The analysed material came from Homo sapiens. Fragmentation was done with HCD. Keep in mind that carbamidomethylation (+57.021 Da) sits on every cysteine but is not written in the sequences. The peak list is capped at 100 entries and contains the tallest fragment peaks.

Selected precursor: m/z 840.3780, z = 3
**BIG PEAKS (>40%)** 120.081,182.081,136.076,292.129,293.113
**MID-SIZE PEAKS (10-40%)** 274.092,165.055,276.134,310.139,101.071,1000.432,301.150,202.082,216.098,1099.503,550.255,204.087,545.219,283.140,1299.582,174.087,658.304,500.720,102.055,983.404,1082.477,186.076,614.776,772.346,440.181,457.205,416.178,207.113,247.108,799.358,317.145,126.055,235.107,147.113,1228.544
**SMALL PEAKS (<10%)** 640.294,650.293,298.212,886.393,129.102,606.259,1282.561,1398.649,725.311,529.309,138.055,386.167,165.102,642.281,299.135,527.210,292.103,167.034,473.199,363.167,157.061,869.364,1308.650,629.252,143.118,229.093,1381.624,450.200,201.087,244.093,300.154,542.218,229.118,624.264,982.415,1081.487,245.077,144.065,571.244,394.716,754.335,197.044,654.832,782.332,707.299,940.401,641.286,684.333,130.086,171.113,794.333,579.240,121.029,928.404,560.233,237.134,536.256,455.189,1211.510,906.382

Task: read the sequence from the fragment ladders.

Precursor neutral mass is 2518.112 Da (m/z 840.3780, charge state 3+).

y series, C-terminal residue first, counted from water plus a proton (19.018):
y1 182.081: +163.063 = Y
y2 310.139: +128.058 = Q
y3 457.205: +147.066 = F
y 906.382: +449.177 = a stretch that the mass alone does not identify
Final y -> MH+: 1612.74 = a stretch that the mass alone does not identify

Here is the b series, read from the N-terminus and starting from a proton (1.007):
b2 202.082: +201.075 = maybe N + S; order not shown
b3 301.150: +99.068 = V
b4 416.178: +115.028 = D
b5 545.219: +129.041 = E
b6 658.304: +113.085 = L/I
b7 772.346: +114.042 = N
b8 886.393: +114.047 = N
b9 1000.432: +114.039 = N
b10 1099.503: +99.071 = V
b11 1228.544: +129.041 = E
b12 1299.582: +71.038 = A
b13 1398.649: +99.067 = V

From b 1398.649, y 906.382 and the neutral mass: 215.10 = maybe N + T, or Q + S; order not shown

Putting the steps together: [gap 201.075]VDELNNNVEAV[gap 215.10][gap 449.177]FQY. This is not a full sequence. L stands for leucine or isoleucine, which have the same mass.

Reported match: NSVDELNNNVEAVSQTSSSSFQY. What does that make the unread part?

- NS: calculated 201.075, observed 201.075
- SQ: calculated 215.091, observed 215.10
- TSSSS: calculated 449.176, observed 449.177
The peptide's calculated mass is 2518.110 Da.

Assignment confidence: 0.99
Peaks accounted for: 101.071 -> imm(Q) | 102.055 -> imm(E) | 120.081 -> imm(F) | 136.076 -> imm(Y) | 143.118 -> int AV-CO | 171.113 -> int AV | 174.087 -> a2 | 182.081 -> y1 | 201.087 -> int EA | 202.082 -> b2 | 207.113 -> int SF-CO | 216.098 -> int SQ | 229.093 -> int NN | 229.118 -> int VE | 235.107 -> int SF | 245.077 -> int DE | 276.134 -> int FQ | 283.140 -> b3-H2O | 292.129 -> y2-H2O | 293.113 -> y2-NH3 | 299.135 -> int SQT-H2O | 300.154 -> int VEA | 301.150 -> b3 | 310.139 -> y2 | 317.145 -> int SQT | 363.167 -> int SFQ | 416.178 -> b4 | 440.181 -> y3-NH3 | 450.200 -> int SSFQ | 457.205 -> y3 | 527.210 -> b5-H2O | 545.219 -> b5 | 640.294 -> b6-H2O | 658.304 -> b6 | 754.335 -> b7-H2O | 772.346 -> b7 | 869.364 -> b8-NH3 | 886.393 -> b8 | 906.382 -> y8 | 982.415 -> b9-H2O | 983.404 -> b9-NH3 | 1000.432 -> b9 | 1081.487 -> b10-H2O | 1082.477 -> b10-NH3 | 1099.503 -> b10 | 1211.510 -> b11-NH3 | 1228.544 -> b11 | 1282.561 -> b12-NH3 | 1299.582 -> b12 | 1381.624 -> b13-NH3 | 1398.649 -> b13